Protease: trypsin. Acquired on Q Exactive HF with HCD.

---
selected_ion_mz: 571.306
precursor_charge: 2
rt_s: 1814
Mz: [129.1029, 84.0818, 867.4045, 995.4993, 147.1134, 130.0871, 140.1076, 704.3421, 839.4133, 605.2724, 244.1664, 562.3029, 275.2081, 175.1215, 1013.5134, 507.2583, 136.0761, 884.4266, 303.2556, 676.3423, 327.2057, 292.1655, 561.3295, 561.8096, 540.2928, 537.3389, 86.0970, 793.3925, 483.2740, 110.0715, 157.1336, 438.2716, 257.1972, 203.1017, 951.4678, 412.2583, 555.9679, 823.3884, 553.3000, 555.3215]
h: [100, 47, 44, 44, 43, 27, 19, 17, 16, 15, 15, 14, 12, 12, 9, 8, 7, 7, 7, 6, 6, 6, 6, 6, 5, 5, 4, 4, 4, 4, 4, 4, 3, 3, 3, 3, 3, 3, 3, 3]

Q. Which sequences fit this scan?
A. TTMRDVYKK
Chance of being right: 0.99
Other possibilities: -

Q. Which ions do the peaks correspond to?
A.
imm K-NH3: 84.0818
y1-H2O: 129.1029
y1-NH3: 130.0871
imm Y: 136.0761
y1: 147.1134
b2: 203.1017
y2-H2O: 257.1972
y2: 275.2081
YK internal: 292.1655
y3: 438.2716
y4: 537.3389
prec-H2O++: 562.3029
b5: 605.2724
a6: 676.3423
b6: 704.3421
a7: 839.4133
b7: 867.4045
b8: 995.4993

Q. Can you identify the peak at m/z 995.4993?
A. The peak at m/z 995.4993 is the ion b8, which here means the first 8 residues (TTMRDVYK), charge 1+.

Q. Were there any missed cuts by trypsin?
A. 2 left uncut: after R4 and K8.

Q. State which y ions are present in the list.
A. y1, y2, y3 and y4.